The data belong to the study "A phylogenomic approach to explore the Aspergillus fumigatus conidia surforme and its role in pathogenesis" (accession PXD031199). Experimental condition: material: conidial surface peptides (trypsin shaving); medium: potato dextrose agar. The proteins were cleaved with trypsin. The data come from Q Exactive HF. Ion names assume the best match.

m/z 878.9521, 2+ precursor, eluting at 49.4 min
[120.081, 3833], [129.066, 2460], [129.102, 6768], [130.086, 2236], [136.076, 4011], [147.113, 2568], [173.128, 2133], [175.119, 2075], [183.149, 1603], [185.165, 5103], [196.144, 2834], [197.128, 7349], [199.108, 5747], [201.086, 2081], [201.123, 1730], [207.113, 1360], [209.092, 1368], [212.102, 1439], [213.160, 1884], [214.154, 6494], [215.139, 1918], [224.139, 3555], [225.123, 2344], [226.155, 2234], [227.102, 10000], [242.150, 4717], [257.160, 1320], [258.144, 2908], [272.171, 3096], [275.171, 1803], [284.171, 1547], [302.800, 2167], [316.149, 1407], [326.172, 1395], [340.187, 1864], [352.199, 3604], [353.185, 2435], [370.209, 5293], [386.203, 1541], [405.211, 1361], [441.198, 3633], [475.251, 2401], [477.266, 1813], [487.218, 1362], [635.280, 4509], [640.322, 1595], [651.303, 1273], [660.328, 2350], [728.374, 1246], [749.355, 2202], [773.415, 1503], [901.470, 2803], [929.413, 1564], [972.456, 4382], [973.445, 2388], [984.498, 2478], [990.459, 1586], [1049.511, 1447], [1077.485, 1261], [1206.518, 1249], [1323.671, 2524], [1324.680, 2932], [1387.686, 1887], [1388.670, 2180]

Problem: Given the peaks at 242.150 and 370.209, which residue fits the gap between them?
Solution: Difference 128.059, in line with glutamine (Q) (residue mass 128.059).

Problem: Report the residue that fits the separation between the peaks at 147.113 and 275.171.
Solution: The gap is 128.058, which matches glutamine (Q), residue mass 128.059.

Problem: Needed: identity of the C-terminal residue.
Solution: Lysine (K)

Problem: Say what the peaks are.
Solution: 147.113 is y1 +K, 275.171 is y2 +Q, 475.251 is y4 +AE, 660.328 is y6 +NA, 773.415 is y7 +L, 901.470 is y9 +GA, 1387.686 is y13, 242.150 is b2 +QL, 370.209 is b3 +Q, 129.102 is y1-H2O, 130.086 is y1-NH3, 257.160 is y2-H2O, 258.144 is y2-NH3, 386.203 is y3-H2O, 224.139 is b2-H2O, 225.123 is b2-NH3, 352.199 is b3-H2O, 353.185 is b3-NH3, 214.154 is a2, 340.187 is internal PEI

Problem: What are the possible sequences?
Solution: QLQPEIM[Oxidation]GALNAAEQK - firm, 99%

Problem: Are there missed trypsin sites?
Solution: Zero.